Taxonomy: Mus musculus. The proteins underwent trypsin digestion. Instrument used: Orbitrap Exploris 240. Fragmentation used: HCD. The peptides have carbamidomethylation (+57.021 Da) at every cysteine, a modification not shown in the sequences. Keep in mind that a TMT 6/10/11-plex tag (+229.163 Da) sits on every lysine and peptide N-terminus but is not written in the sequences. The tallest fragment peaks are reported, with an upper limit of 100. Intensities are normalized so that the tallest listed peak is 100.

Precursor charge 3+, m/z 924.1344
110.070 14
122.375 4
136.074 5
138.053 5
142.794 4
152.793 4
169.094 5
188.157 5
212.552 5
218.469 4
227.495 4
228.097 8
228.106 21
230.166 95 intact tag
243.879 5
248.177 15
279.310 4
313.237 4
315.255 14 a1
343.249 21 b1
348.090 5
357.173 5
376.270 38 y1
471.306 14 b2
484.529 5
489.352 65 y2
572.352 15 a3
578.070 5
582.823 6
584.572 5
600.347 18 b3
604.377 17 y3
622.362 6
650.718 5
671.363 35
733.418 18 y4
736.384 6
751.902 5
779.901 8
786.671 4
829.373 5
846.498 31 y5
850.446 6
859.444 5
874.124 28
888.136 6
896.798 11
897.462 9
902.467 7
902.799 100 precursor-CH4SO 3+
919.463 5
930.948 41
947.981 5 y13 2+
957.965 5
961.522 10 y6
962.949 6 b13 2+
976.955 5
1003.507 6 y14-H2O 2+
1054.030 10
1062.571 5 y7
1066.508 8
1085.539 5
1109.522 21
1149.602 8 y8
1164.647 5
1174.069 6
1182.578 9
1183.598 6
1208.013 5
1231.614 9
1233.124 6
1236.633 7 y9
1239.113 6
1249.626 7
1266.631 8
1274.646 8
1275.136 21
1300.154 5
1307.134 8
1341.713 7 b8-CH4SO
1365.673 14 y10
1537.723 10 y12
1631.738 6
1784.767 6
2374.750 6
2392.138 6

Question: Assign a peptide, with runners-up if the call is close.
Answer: IQEM[+15.9949]EKGDESSTDLEDLK
Match probability: 0.99
Other possibilities: none

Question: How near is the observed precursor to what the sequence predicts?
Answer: Using the theoretical m/z of 924.1472, one obtains an error of -13.9 ppm.

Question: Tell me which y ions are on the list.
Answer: y1, y2, y3, y4, y5, y6, y7, y8, y9, y10, y12 and y13.